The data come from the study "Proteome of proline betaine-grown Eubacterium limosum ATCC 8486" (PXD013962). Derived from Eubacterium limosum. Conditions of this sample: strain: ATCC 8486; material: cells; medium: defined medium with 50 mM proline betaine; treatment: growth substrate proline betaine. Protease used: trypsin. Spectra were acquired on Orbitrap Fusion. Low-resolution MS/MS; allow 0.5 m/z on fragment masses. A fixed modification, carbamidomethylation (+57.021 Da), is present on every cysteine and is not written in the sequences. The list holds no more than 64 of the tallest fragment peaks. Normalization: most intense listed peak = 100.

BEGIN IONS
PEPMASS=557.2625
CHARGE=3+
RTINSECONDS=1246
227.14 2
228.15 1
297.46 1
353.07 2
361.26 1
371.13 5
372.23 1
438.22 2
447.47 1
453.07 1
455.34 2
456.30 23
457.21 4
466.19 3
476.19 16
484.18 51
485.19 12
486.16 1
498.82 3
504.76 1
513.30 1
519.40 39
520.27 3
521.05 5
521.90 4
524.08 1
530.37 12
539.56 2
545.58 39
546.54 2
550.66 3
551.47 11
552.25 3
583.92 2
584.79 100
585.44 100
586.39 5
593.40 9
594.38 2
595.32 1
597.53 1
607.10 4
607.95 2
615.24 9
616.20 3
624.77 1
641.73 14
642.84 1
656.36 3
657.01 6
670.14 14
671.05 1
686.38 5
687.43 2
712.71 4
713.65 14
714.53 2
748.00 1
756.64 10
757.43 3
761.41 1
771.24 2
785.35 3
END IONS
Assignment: EDSGIMAGTSKPDYAK
Conf.: 99%
Modified residues: none
Monoisotopic mass: 1668.7665 Da
Mass error: -0.5 ppm
Share of listed intensity explained: 53%
Bond coverage: 7 of 15
Ion assignments: 371.13 -> b4-H2O, 372.23 -> b4-H2O iso1, 455.34 -> y8 2+, 476.19 -> y14 3+, 484.18 -> y9 2+ or b5-H2O, 519.40 -> y10 2+, 530.37 -> b11-H2O 2+, 551.47 -> p-H2O 3+, 584.79 -> y11 2+, 593.40 -> y5, 594.38 -> y5 iso1, 615.24 -> b6-H2O, 616.20 -> b6-H2O iso1, 641.73 -> y12 2+, 670.14 -> y13 2+, 686.38 -> b7-H2O, 687.43 -> b7-H2O iso1, 713.65 -> y14 2+